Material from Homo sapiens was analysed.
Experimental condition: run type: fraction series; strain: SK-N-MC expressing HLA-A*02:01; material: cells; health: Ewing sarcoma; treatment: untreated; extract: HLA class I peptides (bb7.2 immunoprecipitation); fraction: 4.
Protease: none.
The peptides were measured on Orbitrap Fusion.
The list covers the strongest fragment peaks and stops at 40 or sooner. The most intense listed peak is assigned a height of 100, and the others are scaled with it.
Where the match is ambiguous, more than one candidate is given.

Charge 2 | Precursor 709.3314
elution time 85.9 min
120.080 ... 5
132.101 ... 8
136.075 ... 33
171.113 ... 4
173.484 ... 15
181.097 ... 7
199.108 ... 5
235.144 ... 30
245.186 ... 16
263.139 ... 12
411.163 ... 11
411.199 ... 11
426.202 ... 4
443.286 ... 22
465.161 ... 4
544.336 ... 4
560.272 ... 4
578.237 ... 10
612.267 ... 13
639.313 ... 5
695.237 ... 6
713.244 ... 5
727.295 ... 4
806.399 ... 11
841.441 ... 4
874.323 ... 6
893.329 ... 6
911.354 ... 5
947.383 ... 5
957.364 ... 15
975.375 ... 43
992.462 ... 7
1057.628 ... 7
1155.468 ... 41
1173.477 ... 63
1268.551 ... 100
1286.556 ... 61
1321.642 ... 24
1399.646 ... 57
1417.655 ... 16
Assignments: 132.10 is y(1) +L, 245.19 is y(2) +L, 443.29 is y(4) +PT, 544.34 is y(5) +T, 806.40 is y(7) +DM[Oxidation], 992.46 is y(9) +GE, 263.14 is b(2) +YV, 426.20 is b(3) +Y, 612.27 is b(5) +GE, 727.30 is b(6) +D, 874.32 is b(7) +M[Oxidation], 975.38 is b(8) +T, 1173.48 is b(10) +PT, 1286.56 is b(11) +L, 957.36 is b(8)-H2O, 1155.47 is b(10)-H2O, 1268.55 is b(11)-H2O, 235.14 is a(2), 947.38 is a(8), 1417.66 is p, 171.11 is internal TP-CO, 181.10 is internal TP-H2O, 199.11 is internal TP, 465.16 is internal YGED, 136.08 is immonium Y
Plausible peptides: {"YVYGEDM[Oxidation]TPTLL": "99%"}
PTMs: oxidation on M7; Chemical formula: C64H96N12O22S; Monoisotopic mass: 1416.6483 Da; Share of listed intensity explained: 75%; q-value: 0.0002; Taxon: Homo sapiens; Precursor neutral mass: 1416.648 Da